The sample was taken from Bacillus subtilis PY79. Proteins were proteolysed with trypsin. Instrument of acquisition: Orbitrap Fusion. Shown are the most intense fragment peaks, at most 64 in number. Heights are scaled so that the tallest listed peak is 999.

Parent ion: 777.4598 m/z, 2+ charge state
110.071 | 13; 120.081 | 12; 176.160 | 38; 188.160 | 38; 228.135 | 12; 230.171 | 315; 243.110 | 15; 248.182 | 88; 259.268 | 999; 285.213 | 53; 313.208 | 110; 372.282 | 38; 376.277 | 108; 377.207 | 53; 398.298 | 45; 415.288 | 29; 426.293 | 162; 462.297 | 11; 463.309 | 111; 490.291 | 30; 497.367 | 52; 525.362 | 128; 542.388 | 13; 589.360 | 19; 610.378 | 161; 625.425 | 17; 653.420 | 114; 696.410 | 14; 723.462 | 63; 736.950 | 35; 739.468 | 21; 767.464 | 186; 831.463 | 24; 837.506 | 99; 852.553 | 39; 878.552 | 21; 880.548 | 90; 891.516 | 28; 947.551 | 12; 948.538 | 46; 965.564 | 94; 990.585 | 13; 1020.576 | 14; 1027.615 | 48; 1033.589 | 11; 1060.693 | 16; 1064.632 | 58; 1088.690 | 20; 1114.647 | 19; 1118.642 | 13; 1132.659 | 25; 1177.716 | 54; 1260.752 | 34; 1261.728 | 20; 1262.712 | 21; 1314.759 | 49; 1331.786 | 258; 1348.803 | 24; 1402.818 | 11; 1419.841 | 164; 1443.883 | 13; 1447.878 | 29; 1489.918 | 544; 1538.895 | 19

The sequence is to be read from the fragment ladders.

The neutral mass calculated from the precursor m/z 777.4598 and charge 2+ is 1552.905 Da.

y-ion ladder, read starting at the C-terminus, from H2O plus a proton (19.018):
y1 376.277: +357.259 = K(+229.16)
y2 463.309: +87.032 = S
y3 610.378: +147.069 = F
y4 723.462: +113.084 = L/I
y5 837.506: +114.044 = N
y6 965.564: +128.058 = Q
y7 1064.632: +99.068 = V
y8 1177.716: +113.084 = L/I
Step from the final y ion to the whole peptide (MH+): 376.20 = M(+15.99) with the terminal +229.16

The b ladder begins at 1.007 (a proton) and is read from the N-terminus:
b1 377.207: +376.200 = M(+15.99) with the terminal +229.16
b2 490.291: +113.084 = L/I
b3 589.360: +99.069 = V
b5 831.463: +242.103 = a mass that would fit N + Q

So the match is [+229.1629]-M[+15.9949]LVQNIFSK[+229.1629], and its mass works out to 1552.905 Da. The ladders do not distinguish L from I.

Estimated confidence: 0.99
Interpreted peaks:
mz,ion
230.171,intact tag
767.464,b(5)-CH4SO
426.293,b(2)-CH4SO
610.378,y(3)
525.362,b(3)-CH4SO
653.420,b(4)-CH4SO
463.309,y(2)
376.277,y(1)
837.506,y(5)
965.564,y(6)
880.548,b(6)-CH4SO
723.462,y(4)
1064.632,y(7)
1177.716,y(8)
377.207,b(1)
1027.615,b(7)-CH4SO
948.538,y(6)-NH3
490.291,b(2)
831.463,b(5)
589.360,b(3)
1114.647,b(8)-CH4SO
120.081,imm. F
947.551,y(6)-H2O
462.297,a(2)